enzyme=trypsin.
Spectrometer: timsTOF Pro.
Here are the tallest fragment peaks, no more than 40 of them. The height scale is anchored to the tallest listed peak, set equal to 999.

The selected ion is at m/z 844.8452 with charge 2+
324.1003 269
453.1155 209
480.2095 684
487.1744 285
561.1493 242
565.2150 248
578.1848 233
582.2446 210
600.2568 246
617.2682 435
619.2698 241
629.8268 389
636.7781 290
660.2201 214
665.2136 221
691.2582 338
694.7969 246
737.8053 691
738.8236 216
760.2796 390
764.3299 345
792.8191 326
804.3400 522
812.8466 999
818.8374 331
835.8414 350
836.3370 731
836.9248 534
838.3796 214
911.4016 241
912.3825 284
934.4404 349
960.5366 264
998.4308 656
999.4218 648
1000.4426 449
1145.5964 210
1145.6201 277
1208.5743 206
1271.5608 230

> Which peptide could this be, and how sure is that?
NTSDC(cam)ISFFHGM(ox)EK
Confidence: 99%

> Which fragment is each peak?
480.2095,y4
617.2682,y5
764.3299,y6
911.4016,y7
998.4308,y8
1271.5608,y10
578.1848,b5
691.2582,b6
934.4404,y8-CH4SO
561.1493,b5-NH3
760.2796,b7-H2O
812.8466,precursor-CH4SO++
835.8414,precursor-H2O++
836.3370,precursor-NH3++